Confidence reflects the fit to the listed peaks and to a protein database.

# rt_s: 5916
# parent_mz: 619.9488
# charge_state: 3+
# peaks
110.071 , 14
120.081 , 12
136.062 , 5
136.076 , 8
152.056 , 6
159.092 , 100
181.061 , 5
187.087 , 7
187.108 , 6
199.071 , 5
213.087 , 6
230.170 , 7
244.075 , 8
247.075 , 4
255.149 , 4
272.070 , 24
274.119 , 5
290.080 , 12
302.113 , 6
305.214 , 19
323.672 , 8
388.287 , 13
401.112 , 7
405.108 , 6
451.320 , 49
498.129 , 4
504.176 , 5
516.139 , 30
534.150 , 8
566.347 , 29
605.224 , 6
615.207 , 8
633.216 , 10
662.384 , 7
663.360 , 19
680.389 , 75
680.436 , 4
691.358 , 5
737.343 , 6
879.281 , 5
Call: EC(+57.02)EDVMDWINDK(+304.21)
Certainty: 0.99
Formula: C72[13C]7H121N17[15N]2O28S2
Monoisotopic mass: 1856.8245 Da
Matched intensity: 77%
Bond coverage: 7 of 11
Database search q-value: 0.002
Precursor neutral mass: 1856.825 Da
Order not shown by the fragments: E1-C2, E3-D4, M6-D7, W8-I9
Fragment ions:
ion	m/z
y1	451.320
y2	566.347
y3	680.389
b2	290.080
b4	534.150
b5	633.216
b7	879.281
y3-H2O	662.384
y3-NH3	663.360
b2-H2O	272.070
b3-H2O	401.112
b4-H2O	516.139
b5-H2O	615.207
a5	605.224
internal-MD	247.075
internal-DW-CO	274.119
internal-DW	302.113
internal-C(+57.02)ED	405.108
internal-C(+57.02)EDV	504.176
imm(W)	159.092
whole tag	305.214

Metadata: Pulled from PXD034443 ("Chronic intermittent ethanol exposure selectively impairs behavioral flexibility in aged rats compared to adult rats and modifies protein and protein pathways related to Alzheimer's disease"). Sampled organism(s): Rattus norvegicus. Recorded for this sample: material: hippocampus; time: young adult (8 weeks old at start); extract: phosphopeptide enrichment; tmt mix: ethanol gavage and water gavage rats; fraction: 10. Proteins were subjected to digestion with trypsin. Instrument for these spectra: Q Exactive HF.